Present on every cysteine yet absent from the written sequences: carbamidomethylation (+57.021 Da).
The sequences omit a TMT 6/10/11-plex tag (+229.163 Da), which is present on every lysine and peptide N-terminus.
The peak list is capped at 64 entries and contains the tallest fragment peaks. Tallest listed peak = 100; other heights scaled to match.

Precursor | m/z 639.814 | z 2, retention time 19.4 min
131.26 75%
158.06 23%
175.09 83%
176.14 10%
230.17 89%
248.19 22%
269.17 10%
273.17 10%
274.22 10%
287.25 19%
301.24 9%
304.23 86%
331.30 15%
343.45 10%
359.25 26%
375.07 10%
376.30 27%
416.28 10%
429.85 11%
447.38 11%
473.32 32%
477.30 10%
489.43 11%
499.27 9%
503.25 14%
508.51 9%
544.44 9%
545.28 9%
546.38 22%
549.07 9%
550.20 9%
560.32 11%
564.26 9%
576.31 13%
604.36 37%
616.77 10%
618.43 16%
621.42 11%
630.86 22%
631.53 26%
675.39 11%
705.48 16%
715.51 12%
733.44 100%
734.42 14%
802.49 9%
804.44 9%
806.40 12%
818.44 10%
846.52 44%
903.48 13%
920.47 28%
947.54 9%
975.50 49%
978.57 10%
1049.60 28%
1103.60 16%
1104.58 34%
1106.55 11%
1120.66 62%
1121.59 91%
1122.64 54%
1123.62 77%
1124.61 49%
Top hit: ENMEIEER
Probability: 0.99
Competing matches: none
Molecular formula: C49[13C]4H88N13[15N]O20S | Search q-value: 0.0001 | Protein's organism: Homo sapiens | Observed mass: 1277.613 Da
Peak assignments:
131.26 75% none
158.06 23% none
175.09 83% y1
176.14 10% none
230.17 89% none
248.19 22% none
269.17 10% none
273.17 10% none
274.22 10% none
287.25 19% none
301.24 9% none
304.23 86% y2
331.30 15% a1
343.45 10% none
359.25 26% b1
375.07 10% none
376.30 27% none
416.28 10% y3-NH3
429.85 11% none
447.38 11% none
473.32 32% b2
477.30 10% none
489.43 11% none
499.27 9% none
503.25 14% none
508.51 9% none
544.44 9% none
545.28 9% none
546.38 22% y4
549.07 9% none
550.20 9% none
560.32 11% none
564.26 9% none
576.31 13% a3
604.36 37% b3
616.77 10% none
618.43 16% none
621.42 11% none
630.86 22% prec-H2O(2+)
631.53 26% none
675.39 11% y5
705.48 16% none
715.51 12% none
733.44 100% b4
734.42 14% b4+i
802.49 9% none
804.44 9% none
806.40 12% y6
818.44 10% a5
846.52 44% b5
903.48 13% y7-NH3
920.47 28% y7
947.54 9% a6
975.50 49% b6
978.57 10% none
1049.60 28% none
1103.60 16% none
1104.58 34% b7
1106.55 11% none
1120.66 62% none
1121.59 91% none
1122.64 54% none
1123.62 77% none
1124.61 49% none

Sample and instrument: Source organism: Homo sapiens. The sample was digested using trypsin. The measurements used Orbitrap Fusion as the mass spectrometer and HCD for fragmentation. The fragment scans are low resolution (about ±0.5 m/z).